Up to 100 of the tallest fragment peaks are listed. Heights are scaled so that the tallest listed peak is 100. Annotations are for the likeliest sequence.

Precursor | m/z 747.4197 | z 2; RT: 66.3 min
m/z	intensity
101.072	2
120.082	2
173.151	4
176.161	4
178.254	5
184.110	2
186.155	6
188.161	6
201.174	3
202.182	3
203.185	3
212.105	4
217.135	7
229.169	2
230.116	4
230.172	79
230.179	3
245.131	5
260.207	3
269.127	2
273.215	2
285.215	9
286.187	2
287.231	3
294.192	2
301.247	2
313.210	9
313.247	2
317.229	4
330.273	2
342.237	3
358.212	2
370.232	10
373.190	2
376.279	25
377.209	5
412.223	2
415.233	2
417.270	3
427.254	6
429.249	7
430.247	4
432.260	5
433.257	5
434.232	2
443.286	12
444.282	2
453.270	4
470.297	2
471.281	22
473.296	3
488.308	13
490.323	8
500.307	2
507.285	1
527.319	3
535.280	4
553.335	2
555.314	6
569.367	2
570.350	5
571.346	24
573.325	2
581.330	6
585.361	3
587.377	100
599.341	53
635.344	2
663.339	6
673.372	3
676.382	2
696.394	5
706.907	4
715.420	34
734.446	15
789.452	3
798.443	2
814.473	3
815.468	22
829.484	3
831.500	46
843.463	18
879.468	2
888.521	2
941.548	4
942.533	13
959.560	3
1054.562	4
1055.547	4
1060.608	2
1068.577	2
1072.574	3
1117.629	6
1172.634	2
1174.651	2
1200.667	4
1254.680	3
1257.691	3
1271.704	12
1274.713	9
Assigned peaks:
  376.279 y1 +K(+229.16)
  490.323 y2 +N
  587.377 y3 +P
  734.446 y4 +F
  831.500 y5 +P
  959.560 y6 +Q
  1060.608 y7 +T
  1117.629 y8 +G
  377.209 b1 +(+229.16)-M(+15.99)
  434.232 b2 +G
  535.280 b3 +T
  663.339 b4 +Q
  473.296 y2-NH3
  569.367 y3-H2O
  570.350 y3-NH3
  814.473 y5-NH3
  942.533 y6-NH3
  370.232 b2-CH4SO
  471.281 b3-CH4SO
  599.341 b4-CH4SO
  696.394 b5-CH4SO
  843.463 b6-CH4SO
  1054.562 b8-CH4SO
  507.285 a3
  635.344 a4
  715.420 p-CH4SO 2+
  373.190 QPF internal
  101.072 imm Q
  120.082 imm F
  230.172 whole tag
ID: (+229.16)-M(+15.99)GTQPFPNK(+229.16)
Reliability: 99%
Chemical formula: C61[13C]8H110N14[15N]2O18S | Theoretical neutral mass: 1492.8114 Da | Precursor error: +9.0 ppm | Organism: Desulfitobacterium hafniense | Observed mass: 1492.825 Da | Order taken from the database: none

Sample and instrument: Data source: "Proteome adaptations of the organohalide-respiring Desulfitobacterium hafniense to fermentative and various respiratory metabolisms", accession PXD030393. The origin of the sample is Desulfitobacterium hafniense DCB-2. Conditions of this sample: strain: DCB-2; material: cells; extract: OFF-Gel peptide fraction; fraction: 12. Proteolytic enzyme: trypsin. Mass spectrometer: Orbitrap Fusion Lumos. Fragmentation method: HCD.